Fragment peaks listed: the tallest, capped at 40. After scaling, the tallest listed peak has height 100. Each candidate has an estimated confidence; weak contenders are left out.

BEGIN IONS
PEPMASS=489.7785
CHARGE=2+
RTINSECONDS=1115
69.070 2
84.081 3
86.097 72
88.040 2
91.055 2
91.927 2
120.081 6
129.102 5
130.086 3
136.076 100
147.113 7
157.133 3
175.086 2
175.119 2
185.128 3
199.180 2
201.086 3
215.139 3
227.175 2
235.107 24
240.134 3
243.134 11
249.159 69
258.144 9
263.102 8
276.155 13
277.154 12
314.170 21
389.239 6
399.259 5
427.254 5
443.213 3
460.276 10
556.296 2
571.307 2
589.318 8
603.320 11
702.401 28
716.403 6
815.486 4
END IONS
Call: YIIEAIEK
Certainty: secure
Elemental formula: C46H75N9O14
Theoretical neutral mass: 977.5433 Da
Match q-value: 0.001
Order not fixed by the main ion series: none
Fragment annotation: imm(K-NH3) (84.081); imm(L/I) (86.097); y(1)-H2O (129.102); y(1)-NH3 (130.086); imm(Y) (136.076); y(1) (147.113); AI-CO internal (157.133); AI internal (185.128); II-CO internal (199.180); EA internal (201.086); IE-CO internal (215.139); II internal (227.175); IE internal (243.134); a(2) (249.159); y(2)-H2O (258.144); y(2) (276.155); b(2) (277.154); IEA internal (314.170); y(3) (389.239); IIEA internal (427.254); EAIE internal (443.213); y(4) (460.276); y(5)-H2O (571.307); y(5) (589.318); y(6) (702.401); y(7) (815.486)

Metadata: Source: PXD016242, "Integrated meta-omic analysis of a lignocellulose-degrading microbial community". The sample: organism: SEM1b microbial consortium (Ruminiclostridium thermocellum, Coprothermobacter proteolyticus, Methanothermobacter thermautotrophicus and others); material: cells from culture; medium: spruce cellulose medium; time: 18 h. The peptides come from proteins digested with trypsin. How were the spectra acquired? On Q Exactive, using HCD.